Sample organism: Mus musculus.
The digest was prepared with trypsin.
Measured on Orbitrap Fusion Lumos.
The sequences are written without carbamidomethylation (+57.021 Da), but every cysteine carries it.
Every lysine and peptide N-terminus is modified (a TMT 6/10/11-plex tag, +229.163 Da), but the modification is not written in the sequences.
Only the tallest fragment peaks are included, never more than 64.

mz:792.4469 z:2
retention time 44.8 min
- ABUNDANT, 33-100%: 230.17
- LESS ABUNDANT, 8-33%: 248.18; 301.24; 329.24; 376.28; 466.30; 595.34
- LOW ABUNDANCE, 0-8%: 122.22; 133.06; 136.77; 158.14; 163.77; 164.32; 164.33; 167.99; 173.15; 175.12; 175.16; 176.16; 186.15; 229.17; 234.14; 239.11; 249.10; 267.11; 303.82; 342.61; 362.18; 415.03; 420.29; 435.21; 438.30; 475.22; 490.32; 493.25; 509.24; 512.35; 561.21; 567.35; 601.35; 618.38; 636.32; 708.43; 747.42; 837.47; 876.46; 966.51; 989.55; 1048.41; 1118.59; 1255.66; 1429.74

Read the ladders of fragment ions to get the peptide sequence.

Taking the precursor at m/z 792.4469 with its charge of 2+, we get a neutral mass of 1582.879 Da.

Series: y; read from: C-terminus; start: water plus a proton (19.018):
y1 376.28: +357.26 = K(+229.16)
y2 490.32: +114.04 = N
y3 618.38: +128.06 = Q
y4 747.42: +129.04 = a gap consistent with E
y5 876.46: +129.04 = E
y6 989.55: +113.09 = L/I
y7 1118.59: +129.04 = E
y8 1255.66: +137.07 = H
Step from the last y ion to MH+: 328.23 = V with the terminal +229.16

We read the b series from the N-terminus, starting from a proton (1.007):
b1 329.24: +328.23 = V with the terminal +229.16
b2 466.30: +137.06 = H
b3 595.34: +129.04 = E
b4 708.43: +113.09 = L/I
b5 837.47: +129.04 = E
b6 966.51: +129.04 = a gap consistent with E
MH+ minus water minus the last b ion: 599.37 = residues not identified by this step

Sequence with mass gaps: VHELE{129.04}QNK. L stands for leucine or isoleucine, which have the same mass.

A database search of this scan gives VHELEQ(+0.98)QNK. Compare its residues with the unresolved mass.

129.04: Q(+0.98), 129.043 by calculation
Total: 1582.872 Da calculated, 1582.879 Da from the precursor.

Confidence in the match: very strong
Marked peaks: whole tag at 230.17; HE-CO internal at 239.11; HE-H2O internal at 249.10; HE internal at 267.11; a1 at 301.24; b1 at 329.24; y1 at 376.28; a2 at 438.30; b2 at 466.30; y2 at 490.32; HELE internal at 509.24; a3 at 567.35; b3 at 595.34; y3-NH3 at 601.35; y3 at 618.38; b4 at 708.43; y4 at 747.42; b5 at 837.47; y5 at 876.46; b6 at 966.51; y6 at 989.55; y7 at 1118.59; y8 at 1255.66